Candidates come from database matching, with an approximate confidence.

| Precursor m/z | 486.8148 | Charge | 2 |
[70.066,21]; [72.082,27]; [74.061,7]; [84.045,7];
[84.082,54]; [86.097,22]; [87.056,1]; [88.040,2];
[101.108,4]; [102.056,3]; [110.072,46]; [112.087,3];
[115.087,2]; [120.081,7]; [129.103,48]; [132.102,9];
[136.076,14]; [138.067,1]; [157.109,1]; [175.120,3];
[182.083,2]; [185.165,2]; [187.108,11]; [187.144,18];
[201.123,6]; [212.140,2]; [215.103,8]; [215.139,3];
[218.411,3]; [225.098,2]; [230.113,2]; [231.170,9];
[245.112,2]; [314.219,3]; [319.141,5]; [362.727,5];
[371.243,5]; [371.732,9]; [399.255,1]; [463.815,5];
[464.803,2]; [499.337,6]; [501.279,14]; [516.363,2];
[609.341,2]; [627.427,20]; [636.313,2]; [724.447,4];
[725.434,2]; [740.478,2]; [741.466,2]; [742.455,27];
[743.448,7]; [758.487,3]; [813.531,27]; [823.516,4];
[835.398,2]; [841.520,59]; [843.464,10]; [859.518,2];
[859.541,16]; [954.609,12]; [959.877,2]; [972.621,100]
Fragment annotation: 132.102 is y_1+ +L | 231.170 is y_2+ +V | 758.487 is y_6+ | 215.139 is b_2+ +TL | 371.243 is b_3+ +R | 499.337 is b_4+ +K | 627.427 is b_5+ +K | 314.219 is b_5++ | 742.455 is b_6+ +D | 371.732 is b_6++ | 841.520 is b_7+ +V | 740.478 is y_6-H2O+ | 741.466 is y_6-NH3+ | 724.447 is b_6-H2O+ | 725.434 is b_6-NH3+ | 362.727 is b_6-H2O++ | 823.516 is b_7-H2O+ | 74.061 is a_1+ | 187.144 is a_2+ | 813.531 is a_7+ | 972.621 is p+ | 72.082 is imm V | 84.082 is imm K-NH3 | 86.097 is imm L/I | 88.040 is imm D | 101.108 is imm K | 112.087 is imm R-NH3
Peptide: TLRKKDVL
Confidence: 0.99
Theoretical neutral mass: 971.6128 Da; Error: +2.3 ppm; Share of listed intensity explained: 61%; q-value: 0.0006; Neutral mass: 971.615 Da

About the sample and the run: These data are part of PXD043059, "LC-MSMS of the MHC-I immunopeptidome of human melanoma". Derived from Homo sapiens. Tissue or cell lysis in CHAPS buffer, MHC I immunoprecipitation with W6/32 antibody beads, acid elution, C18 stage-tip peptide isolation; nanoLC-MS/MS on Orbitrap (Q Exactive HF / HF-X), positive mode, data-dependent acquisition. The sample: extract: MHC class I immunoprecipitated peptides. The experiment did not involve protease digestion of the sample.